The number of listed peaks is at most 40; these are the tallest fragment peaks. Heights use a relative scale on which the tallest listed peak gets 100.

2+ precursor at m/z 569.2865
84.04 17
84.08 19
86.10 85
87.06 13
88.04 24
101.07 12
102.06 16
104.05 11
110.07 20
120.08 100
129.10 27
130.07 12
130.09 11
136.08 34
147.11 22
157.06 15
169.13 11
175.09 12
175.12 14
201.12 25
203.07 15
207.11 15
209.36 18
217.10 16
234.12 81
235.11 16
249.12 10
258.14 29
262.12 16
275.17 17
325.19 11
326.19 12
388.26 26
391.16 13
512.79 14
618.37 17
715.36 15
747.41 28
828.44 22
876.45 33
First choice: NFEEMVIQK [99%]
Error: +4.3 ppm
Share of listed intensity explained: 64%
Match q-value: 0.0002
Protein: Protein disulfide-isomerase (TGGT1_211680, A0A125YQI9)
Residues: 359-367
Annotation:
147.11 y1 +K
275.17 y2 +Q
388.26 y3 +I
618.37 y5 +MV
747.41 y6 +E
876.45 y7 +E
262.12 b2 +NF
391.16 b3 +E
129.10 y1-H2O
130.09 y1-NH3
258.14 y2-NH3
87.06 a1
234.12 a2
84.04 imm(E-H2O)
84.08 imm(K-NH3)
86.10 imm(L/I)
101.07 imm(Q)
102.06 imm(E)
104.05 imm(M)
120.08 imm(F)

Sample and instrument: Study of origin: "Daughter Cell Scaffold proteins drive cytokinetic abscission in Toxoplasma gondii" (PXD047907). Source organism: Toxoplasma gondii GT1. Sample conditions: material: tachyzoites. The protein sample was treated with trypsin for digestion. Measurements were performed with Q Exactive as the instrument.